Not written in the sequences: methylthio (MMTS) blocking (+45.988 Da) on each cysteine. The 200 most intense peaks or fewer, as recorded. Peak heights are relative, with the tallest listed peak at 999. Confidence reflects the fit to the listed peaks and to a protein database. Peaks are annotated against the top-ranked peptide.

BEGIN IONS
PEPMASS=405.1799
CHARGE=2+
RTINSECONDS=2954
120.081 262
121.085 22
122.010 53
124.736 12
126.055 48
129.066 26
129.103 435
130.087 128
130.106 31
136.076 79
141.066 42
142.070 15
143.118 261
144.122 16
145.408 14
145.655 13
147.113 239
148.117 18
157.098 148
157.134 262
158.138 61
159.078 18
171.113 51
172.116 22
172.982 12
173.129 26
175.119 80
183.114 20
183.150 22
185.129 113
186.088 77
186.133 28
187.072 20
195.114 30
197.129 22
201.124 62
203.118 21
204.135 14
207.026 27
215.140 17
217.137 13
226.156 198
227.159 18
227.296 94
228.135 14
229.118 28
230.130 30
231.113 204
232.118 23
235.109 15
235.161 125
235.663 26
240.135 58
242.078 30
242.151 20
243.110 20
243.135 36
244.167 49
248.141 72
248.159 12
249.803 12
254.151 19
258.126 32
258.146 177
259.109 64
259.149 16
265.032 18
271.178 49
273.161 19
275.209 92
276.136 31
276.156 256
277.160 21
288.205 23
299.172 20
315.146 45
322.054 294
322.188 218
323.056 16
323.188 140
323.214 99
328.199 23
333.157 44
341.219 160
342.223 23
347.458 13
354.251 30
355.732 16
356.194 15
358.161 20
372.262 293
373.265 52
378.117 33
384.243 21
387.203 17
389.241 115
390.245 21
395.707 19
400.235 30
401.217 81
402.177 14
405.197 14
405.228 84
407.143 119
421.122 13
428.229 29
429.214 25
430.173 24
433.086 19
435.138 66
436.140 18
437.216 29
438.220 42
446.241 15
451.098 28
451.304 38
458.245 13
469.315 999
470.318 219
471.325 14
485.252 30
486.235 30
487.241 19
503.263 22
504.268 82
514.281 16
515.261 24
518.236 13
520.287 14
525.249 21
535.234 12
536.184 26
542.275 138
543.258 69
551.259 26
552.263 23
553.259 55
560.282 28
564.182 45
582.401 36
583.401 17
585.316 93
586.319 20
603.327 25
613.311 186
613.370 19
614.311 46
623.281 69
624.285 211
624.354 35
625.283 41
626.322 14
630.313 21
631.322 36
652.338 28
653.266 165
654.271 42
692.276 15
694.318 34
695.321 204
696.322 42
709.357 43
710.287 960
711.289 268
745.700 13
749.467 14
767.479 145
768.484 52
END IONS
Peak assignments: 129.10 a2+, 130.09 y1-NH3+, 130.11 a2+ isotope, 147.11 y1+, 148.12 y1+ isotope, 157.10 b2+, 258.15 y2-H2O+, 259.15 y2-H2O+ isotope, 276.16 y2+, 277.16 y2+ isotope, 322.05 int GCD, 323.06 int GCD isotope, 358.16 int DIE, 378.12 int CDI, 389.24 y3+, 390.25 y3+ isotope, 421.12 b4+, 435.14 int GCDI, 436.14 int GCDI isotope, 504.27 y4+, 653.27 y5+, 654.27 y5+ isotope, 692.28 y6-H2O+, 710.29 y6+, 711.29 y6+ isotope
Assignment: VGCDIEK - very high
Formula: C32H56N8O12S2 | Calculated monoisotopic mass: 808.3459 Da | Mass error: -0.8 ppm | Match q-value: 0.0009 | Source protein: Molybdopterin biosynthesis protein CNX1 (CNX1, Q39054) | Location: 152-158 | Observed mass: 808.345 Da | Order not fixed by the main ion series: none

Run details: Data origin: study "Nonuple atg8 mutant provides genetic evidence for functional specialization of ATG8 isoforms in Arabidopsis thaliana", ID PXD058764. Sample source (organism): Arabidopsis thaliana. Recorded for this sample: strain: Col-0; material: seedlings, 7-day-old; extract: streptavidin pull-down of biotinylated proteins, on-bead trypsin digest. Protease used: trypsin. Spectra were recorded on Orbitrap Exploris 480 using HCD fragmentation.